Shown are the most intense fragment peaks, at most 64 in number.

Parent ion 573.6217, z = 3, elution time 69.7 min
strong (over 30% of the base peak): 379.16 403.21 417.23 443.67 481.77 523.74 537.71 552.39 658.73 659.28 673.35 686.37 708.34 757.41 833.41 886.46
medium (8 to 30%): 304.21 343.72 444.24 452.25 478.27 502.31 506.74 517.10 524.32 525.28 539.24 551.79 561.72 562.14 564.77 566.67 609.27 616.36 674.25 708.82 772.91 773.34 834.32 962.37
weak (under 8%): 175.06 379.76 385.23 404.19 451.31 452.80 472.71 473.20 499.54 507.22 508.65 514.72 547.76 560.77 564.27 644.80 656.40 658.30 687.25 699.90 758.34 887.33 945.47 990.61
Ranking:
  (+304.21)-SFFAEC(+57.02)GNVVER, confident, 99%
Modifications: a TMTpro tag on the N-terminus and carbamidomethylation on C6; Calculated mass: 1717.8418 Da; Precursor mass error: +0.8 ppm; Matched intensity: 66%; Bond coverage: 10 of 11; Protein: Acyl-CoA synthetase (KY5_2116, A0A291Q6R7); Protein positions: 202-213; Neutral mass: 1717.843 Da; Residues whose order the peaks leave open: S1-F2
Identified fragments: {"y1+": 175.06, "y2+": 304.21, "b3++": 343.72, "y3-H2O+": 385.23, "y3+": 403.21, "y3+ M+1": 404.19, "y7++": 417.23, "y8-H2O++": 472.71, "y8++": 481.77, "y4+": 502.31, "b6-H2O++": 514.72, "y9++": 517.10, "b6++": 523.74, "b2+": 539.24, "b7++": 552.39, "b8++": 609.27, "y5+": 616.36, "a3+": 658.30, "b9++": 658.73, "y6+": 673.35, "y6+ M+1": 674.25, "b3+": 686.37, "b3+ M+1": 687.25, "b10++": 708.34, "b4+": 757.41, "b4+ M+1": 758.34, "b11++": 772.91, "y7+": 833.41, "y7+ M+1": 834.32, "b5+": 886.46, "b5+ M+1": 887.33, "y8+": 962.37}

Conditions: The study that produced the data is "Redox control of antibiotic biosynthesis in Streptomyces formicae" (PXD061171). Sample organism: Streptomyces formicae. Biomass from SFM agar (5 days, cellophane) lysed in SDS, chloroform/methanol precipitation, trypsin digestion in SDC, TMT16plex labelling, pooled, high-pH reversed-phase fractionation, LC-MS/MS on Orbitrap Eclipse. Sample details: material: whole-cell biomass; medium: SFM agar; time: 5 days growth. Digestion: trypsin. Mass spectrometer Orbitrap Eclipse, fragmentation CID. Expect fragment mass errors of up to 0.5 m/z.